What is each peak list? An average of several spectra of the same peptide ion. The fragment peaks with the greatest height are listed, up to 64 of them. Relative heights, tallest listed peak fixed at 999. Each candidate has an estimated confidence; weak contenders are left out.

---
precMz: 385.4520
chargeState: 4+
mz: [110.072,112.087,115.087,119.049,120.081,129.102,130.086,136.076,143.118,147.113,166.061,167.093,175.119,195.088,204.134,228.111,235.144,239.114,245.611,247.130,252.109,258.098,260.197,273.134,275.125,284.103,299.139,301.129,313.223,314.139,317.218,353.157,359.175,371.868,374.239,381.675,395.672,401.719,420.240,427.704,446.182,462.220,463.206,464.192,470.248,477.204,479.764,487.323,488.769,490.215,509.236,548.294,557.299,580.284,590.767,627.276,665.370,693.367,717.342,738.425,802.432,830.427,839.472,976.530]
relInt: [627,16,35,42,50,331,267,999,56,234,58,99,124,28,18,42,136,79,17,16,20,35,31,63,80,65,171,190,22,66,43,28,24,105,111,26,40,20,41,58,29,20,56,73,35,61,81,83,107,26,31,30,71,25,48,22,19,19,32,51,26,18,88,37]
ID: VYYHHTGH(cam)IGGIK (near certain, 99%)
Modified residues: carbamidomethylation on H8 | Monoisotopic mass: 1537.7790 Da | Share of listed intensity explained: 72% | Protein's organism: Escherichia coli | Order not fixed by the main ion series: V1-Y3, G7-H8
Fragment matches: imm. H = 110.07, y1-H2O = 129.10, y1-NH3 = 130.09, imm. Y = 136.08, y1 = 147.11, a2 = 235.14, internal HT = 239.11, internal HH-CO = 247.13, internal GH(cam) = 252.11, y2 = 260.20, internal YH-CO = 273.13, internal HH = 275.13, internal YH = 301.13, y3 = 317.22, internal TGH(cam) = 353.16, y10^3 = 371.87, y4 = 374.24, y8^2 = 420.24, internal YYH = 464.19, y9-H2O^2 = 479.76, y5 = 487.32, y9^2 = 488.77, internal HTGH(cam) = 490.22, y10-H2O^2 = 548.29, y10^2 = 557.30, y7 = 738.43, y8 = 839.47, y9 = 976.53

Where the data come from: The sample was taken from Escherichia coli. Ion dissociation was performed by HCD.